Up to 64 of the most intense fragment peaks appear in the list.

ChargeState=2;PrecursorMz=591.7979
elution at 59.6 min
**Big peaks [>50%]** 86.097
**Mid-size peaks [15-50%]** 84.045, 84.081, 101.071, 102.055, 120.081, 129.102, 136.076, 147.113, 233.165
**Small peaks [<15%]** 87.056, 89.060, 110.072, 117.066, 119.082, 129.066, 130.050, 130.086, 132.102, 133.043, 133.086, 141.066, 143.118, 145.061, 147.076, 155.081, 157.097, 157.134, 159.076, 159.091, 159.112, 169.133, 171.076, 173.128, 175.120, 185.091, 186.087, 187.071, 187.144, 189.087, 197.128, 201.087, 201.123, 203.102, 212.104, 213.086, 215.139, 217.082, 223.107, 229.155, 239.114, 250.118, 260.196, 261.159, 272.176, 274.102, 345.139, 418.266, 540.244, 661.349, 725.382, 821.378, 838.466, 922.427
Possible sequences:
1) IFTC[+57.0215]GADGTLK (fairly confident)
Mods: carbamidomethylation on C4
Calculated mass: 1181.5751 Da
Share of listed intensity explained: 46%
Cleavages seen: 6 of 10
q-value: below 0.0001
Protein: DmX-like protein 2 (dmxl2, U5U756)
Taxon: Danio rerio
Observed mass: 1181.581 Da
Stretches of unproven order: I1-F2, G5-D7, G8-T9
Annotation: [(86.10, "imm. L/I"), (120.08, "imm. F"), (129.10, "y_1-H2O"), (84.08, "imm. K-NH3"), (147.11, "y_1"), (233.17, "a_2"), (274.10, "internal DGT"), (130.09, "y_1-NH3"), (922.43, "y_9"), (261.16, "b_2"), (345.14, "internal ADGT"), (661.35, "y_7"), (133.04, "imm. C(cam)"), (418.27, "y_4"), (260.20, "y_2"), (821.38, "y_8")]

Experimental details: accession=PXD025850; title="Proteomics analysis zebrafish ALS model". Sample source (organism): Danio rerio. The protease used was trypsin. The spectra were recorded on Q Exactive.